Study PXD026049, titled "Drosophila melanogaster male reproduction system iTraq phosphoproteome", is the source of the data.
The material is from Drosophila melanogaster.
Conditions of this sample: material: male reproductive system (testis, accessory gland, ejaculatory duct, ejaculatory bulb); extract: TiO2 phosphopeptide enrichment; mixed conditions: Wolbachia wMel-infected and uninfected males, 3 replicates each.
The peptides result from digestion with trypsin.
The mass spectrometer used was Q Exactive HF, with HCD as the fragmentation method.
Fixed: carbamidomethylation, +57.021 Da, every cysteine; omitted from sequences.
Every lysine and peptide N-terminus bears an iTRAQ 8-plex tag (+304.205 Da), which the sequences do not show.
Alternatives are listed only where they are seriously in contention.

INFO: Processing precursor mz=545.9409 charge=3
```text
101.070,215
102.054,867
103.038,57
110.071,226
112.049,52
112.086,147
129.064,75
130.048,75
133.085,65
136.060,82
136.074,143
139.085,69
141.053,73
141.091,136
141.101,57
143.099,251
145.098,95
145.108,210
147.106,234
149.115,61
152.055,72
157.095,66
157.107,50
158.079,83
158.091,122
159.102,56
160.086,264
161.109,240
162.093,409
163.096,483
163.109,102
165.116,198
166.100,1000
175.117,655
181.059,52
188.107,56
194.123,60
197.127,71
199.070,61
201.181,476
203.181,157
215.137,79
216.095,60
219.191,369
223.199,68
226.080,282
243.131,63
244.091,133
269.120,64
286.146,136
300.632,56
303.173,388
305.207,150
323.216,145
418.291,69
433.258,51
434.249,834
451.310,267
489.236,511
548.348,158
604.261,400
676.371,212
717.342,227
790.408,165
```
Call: ELENELDGEQR
Probability: 0.99
Chemical formula: C60[13C]7H110N19[15N]O27
Error: -2.8 ppm
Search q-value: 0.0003
Neutral mass: 1634.801 Da
Residues whose order the peaks leave open: L2-E3, G8-E9
Marked peaks:
- 101.070: immonium Q
- 102.054: immonium E
- 112.086: immonium R-NH3
- 157.107: y1-H2O
- 158.091: y1-NH3
- 175.117: y1
- 286.146: y2-NH3
- 303.173: y2
- 305.207: intact tag
- 434.249: b1
- 489.236: y4
- 604.261: y5
- 676.371: b3
- 717.342: y6
- 790.408: b4